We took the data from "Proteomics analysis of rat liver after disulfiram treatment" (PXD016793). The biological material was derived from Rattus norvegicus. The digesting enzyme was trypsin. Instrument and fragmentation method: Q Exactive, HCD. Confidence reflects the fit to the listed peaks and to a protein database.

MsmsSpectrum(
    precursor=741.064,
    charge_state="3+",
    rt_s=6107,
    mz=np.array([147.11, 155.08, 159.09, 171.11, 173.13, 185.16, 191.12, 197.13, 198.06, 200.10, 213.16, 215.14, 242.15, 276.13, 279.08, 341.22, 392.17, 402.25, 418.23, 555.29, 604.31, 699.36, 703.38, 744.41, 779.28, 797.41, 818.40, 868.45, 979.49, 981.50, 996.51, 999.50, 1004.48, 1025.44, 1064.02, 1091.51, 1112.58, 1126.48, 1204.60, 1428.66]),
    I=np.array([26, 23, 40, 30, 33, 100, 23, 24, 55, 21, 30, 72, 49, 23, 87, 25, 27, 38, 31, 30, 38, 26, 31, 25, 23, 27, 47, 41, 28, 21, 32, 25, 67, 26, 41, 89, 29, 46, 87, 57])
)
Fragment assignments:
| m/z | ion |
|---|---|
| 147.11 | y1 +K |
| 418.23 | y4 +N[Deamidated]GV |
| 555.29 | y5 +H |
| 797.41 | y7 +EI |
| 868.45 | y8 +A |
| 996.51 | y9 +Q |
| 999.50 | b8 |
| 1112.58 | b9 +L |
| 979.49 | y9-NH3 |
| 215.14 | a2 |
Best hit: EIEELKQELIQAEIHN[Deamidated]GVK [0.85]
Mods: deamidation on N16
Explained intensity: 21%
Bond coverage: 8 of 18
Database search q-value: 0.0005
Source protein: Aminoacyl tRNA synthetase complex-interacting multifunctional protein 1 (Aimp1, Q4G079)
Residues: 73-91
Protein's organism: Rattus norvegicus
Observed mass: 2220.170 Da
Order taken from the database: E1-E8, E13-I14, N16-V18